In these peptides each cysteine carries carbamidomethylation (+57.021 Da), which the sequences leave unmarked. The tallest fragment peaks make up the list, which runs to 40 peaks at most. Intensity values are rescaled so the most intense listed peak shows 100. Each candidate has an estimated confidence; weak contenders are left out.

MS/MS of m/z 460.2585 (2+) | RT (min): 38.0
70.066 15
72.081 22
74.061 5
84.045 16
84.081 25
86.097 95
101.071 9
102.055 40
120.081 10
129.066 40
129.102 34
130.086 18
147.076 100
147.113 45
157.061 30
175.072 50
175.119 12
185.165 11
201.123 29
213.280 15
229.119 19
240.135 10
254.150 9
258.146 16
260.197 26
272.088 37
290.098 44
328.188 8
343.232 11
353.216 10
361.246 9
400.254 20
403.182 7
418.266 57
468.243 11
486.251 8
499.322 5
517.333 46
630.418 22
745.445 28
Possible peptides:
1) SSDLVGTIK - confident, 99%
Modifications: none; Calculated mass: 918.5022 Da; Precursor mass error: +0.3 ppm; Backbone bonds with an ion: 7 of 8; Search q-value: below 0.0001; Taxon: Dreissena polymorpha; Order not fixed by the main ion series: none
Labelled peaks:
70.066 15 unknown
72.081 22 V immonium
74.061 5 T immonium
84.045 16 unknown
84.081 25 K-NH3 immonium
86.097 95 L/I immonium
101.071 9 unknown
102.055 40 unknown
120.081 10 unknown
129.066 40 unknown
129.102 34 y1-H2O
130.086 18 y1-NH3
147.076 100 a2
147.113 45 y1
157.061 30 b2-H2O
175.072 50 b2
175.119 12 unknown
185.165 11 unknown
201.123 29 y4-NH3++
213.280 15 unknown
229.119 19 int(DL)
240.135 10 int(VGT-H2O)
254.150 9 unknown
258.146 16 int(VGT)
260.197 26 y2
272.088 37 b3-H2O
290.098 44 b3
328.188 8 int(DLV)
343.232 11 y3-H2O
353.216 10 unknown
361.246 9 y3
400.254 20 y4-H2O
403.182 7 b4
418.266 57 y4
468.243 11 unknown
486.251 8 unknown
499.322 5 y5-H2O
517.333 46 y5
630.418 22 y6
745.445 28 y7

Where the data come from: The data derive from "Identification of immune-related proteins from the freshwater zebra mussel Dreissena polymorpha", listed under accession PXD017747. The biological material was derived from Dreissena polymorpha. The proteins had been digested by trypsin. The mass spectrometer used for acquisition was Q Exactive HF.